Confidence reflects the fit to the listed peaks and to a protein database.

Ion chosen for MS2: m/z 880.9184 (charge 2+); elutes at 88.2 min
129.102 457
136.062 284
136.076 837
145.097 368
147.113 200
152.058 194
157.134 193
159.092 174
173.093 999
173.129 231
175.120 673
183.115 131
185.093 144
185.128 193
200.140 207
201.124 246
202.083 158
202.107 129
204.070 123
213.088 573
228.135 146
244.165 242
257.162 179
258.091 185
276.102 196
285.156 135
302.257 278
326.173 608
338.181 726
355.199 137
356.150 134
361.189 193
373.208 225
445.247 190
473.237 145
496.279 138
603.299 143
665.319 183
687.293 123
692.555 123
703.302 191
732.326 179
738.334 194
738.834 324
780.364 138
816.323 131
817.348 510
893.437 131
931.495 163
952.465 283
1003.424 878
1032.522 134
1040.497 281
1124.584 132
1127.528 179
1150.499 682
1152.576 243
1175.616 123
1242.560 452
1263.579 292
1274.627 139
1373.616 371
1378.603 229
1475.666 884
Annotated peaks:
m/z 175.120: y1
m/z 338.181: y2
m/z 703.302: y5
m/z 817.348: y6
m/z 1003.424: y7
m/z 1150.499: y8
m/z 1263.579: y9
m/z 1378.603: y10
m/z 1475.666: y11
m/z 738.334: y11(2+)
m/z 173.093: b2
m/z 145.097: a2
m/z 157.134: int. AL-28
m/z 185.093: int. PD-28
m/z 185.128: int. AL
m/z 202.083: int. NS
m/z 213.088: int. PD
m/z 326.173: int. LPD
m/z 473.237: int. PDLF
m/z 136.076: immonium Y
m/z 159.092: immonium W
m/z 738.834: y11(2+)+i
Assignment: TALPDLFWNSYDYR [almost certain]
PTMs: none | Elemental formula: C83H113N19O24 | Error: +0.9 ppm | Explained intensity: 55% | Bonds covered: 10 of 13 | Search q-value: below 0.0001 | Protein match: Uncharacterized protein (Esi_0231_0015, D7FSC2) | Organism: Ectocarpus siliculosus | Observed mass: 1759.822 Da | Residues whose order the peaks leave open: T1-A2, S10-D12

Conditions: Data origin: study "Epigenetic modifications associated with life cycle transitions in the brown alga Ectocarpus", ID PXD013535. Sample from Ectocarpus siliculosus. Experimental condition: strain: Ec32; material: histones from isolated nuclei; extract: acid-extracted histones, SDS-PAGE gel band, protease digest. Proteins were proteolysed with trypsin. Mass spectrometer Q Exactive HF-X, fragmentation HCD.